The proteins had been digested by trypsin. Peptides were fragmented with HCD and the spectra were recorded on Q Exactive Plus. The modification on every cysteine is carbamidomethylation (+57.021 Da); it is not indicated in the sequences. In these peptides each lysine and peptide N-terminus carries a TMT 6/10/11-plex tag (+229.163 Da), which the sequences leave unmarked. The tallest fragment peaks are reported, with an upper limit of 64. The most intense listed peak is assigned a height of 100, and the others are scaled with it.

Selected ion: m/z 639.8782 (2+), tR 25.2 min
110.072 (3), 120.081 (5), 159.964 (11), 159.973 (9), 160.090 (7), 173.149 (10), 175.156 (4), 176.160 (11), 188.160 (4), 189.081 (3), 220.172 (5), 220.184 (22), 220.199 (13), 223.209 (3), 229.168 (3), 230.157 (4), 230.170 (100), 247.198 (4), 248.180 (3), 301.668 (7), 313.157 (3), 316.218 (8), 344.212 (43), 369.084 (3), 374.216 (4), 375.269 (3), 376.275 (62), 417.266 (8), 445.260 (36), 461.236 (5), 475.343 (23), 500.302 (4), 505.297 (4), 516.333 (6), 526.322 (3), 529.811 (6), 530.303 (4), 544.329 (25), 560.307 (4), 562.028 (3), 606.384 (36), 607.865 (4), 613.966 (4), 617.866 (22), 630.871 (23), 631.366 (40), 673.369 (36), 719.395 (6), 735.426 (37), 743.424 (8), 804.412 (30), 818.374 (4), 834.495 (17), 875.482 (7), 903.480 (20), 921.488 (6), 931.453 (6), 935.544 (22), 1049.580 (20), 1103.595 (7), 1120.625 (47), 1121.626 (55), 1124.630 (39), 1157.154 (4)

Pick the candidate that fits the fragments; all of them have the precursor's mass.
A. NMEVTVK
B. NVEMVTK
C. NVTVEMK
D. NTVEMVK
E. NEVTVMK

NTVEMVK (D).

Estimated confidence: 99%
Peaks accounted for: 230.170 -> intact tag | 376.275 -> y1 | 344.212 -> b1 | 631.366 -> precursor-NH3 2+ | 735.426 -> y4 | 673.369 -> b4 | 445.260 -> b2 | 606.384 -> y3 | 804.412 -> b5 | 544.329 -> b3 | 630.871 -> precursor-H2O 2+ | 475.343 -> y2 | 935.544 -> y6 | 903.480 -> b6 | 834.495 -> y5 | 417.266 -> a2 | 316.218 -> a1 | 875.482 -> a6 | 516.333 -> a3 | 526.322 -> b3-H2O